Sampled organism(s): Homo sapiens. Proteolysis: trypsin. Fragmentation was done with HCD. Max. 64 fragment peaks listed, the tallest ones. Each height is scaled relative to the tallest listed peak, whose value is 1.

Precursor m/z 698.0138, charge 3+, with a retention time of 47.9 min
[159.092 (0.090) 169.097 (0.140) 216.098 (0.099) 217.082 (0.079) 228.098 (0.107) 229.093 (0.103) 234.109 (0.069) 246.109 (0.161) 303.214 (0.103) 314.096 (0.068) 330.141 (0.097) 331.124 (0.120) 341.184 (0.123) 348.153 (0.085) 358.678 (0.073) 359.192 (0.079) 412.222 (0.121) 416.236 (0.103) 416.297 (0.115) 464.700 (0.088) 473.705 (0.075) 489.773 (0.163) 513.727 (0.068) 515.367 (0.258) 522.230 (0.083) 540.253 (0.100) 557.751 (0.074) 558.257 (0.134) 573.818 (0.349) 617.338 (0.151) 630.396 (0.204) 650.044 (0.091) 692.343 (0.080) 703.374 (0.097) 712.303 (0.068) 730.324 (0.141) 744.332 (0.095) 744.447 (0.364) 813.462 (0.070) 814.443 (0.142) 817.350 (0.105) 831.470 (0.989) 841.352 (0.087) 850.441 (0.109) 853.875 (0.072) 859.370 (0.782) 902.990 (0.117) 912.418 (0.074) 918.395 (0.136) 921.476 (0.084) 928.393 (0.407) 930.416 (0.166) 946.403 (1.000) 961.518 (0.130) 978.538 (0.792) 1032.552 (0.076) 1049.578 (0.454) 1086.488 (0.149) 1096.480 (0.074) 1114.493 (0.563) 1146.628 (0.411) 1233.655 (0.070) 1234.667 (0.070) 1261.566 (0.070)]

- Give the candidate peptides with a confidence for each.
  {"EARNSWDSPAFSNDVIRK": "99%"}

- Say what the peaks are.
  m/z 303.21: y2
m/z 416.30: y3
m/z 515.37: y4
m/z 630.40: y5
m/z 831.47: y7
m/z 416.24: y7 2+
m/z 978.54: y8
m/z 489.77: y8 2+
m/z 1049.58: y9
m/z 1146.63: y10
m/z 573.82: y10 2+
m/z 1233.66: y11
m/z 617.34: y11 2+
m/z 859.37: b7
m/z 946.40: b8
m/z 473.71: b8 2+
m/z 522.23: b9 2+
m/z 1114.49: b10
m/z 557.75: b10 2+
m/z 1261.57: b11
m/z 813.46: y7-H2O
m/z 814.44: y7-NH3
m/z 961.52: y8-NH3
m/z 1032.55: y9-NH3
m/z 540.25: b5-H2O
m/z 841.35: b7-H2O
m/z 928.39: b8-H2O
m/z 464.70: b8-H2O 2+
m/z 1096.48: b10-H2O
m/z 692.34: prec-NH3 3+
m/z 169.10: int(PA)
m/z 159.09: immonium W
m/z 1234.67: y11 iso1

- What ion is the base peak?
  The annotation at m/z 946.403 is b8, which stands for the first 8 residues (EARNSWDS), charge 1+.